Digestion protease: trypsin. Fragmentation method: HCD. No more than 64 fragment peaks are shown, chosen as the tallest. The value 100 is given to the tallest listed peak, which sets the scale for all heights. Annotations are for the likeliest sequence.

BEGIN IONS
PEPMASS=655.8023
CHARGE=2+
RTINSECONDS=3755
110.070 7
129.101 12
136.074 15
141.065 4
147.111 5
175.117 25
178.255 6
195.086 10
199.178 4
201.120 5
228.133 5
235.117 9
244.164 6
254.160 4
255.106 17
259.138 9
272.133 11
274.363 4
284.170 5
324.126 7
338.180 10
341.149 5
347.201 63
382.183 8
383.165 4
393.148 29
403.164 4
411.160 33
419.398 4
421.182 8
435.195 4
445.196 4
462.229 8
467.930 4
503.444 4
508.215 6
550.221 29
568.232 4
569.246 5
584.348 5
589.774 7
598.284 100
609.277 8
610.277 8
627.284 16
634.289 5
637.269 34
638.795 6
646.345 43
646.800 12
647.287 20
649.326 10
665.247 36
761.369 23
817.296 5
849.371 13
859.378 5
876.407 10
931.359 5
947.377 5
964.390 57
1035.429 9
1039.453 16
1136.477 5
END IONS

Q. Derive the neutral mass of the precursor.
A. Applying (m/z − 1.00728) × 2 yields 1309.590 Da.

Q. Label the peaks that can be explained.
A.
y1: 175.117
y5: 646.345
y6: 761.369
y8: 1039.453
b2: 272.133
b3: 435.195
b4: 550.221
b5: 665.247
b9: 1136.477
b2-NH3: 255.106
b5-H2O^2+: 324.126
parent-NH3^2+: 647.287
Y immonium: 136.074

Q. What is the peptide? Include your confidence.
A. RDYDDMSPRR
Confidence in the match: 0.85
Alternatives: none of these 0.15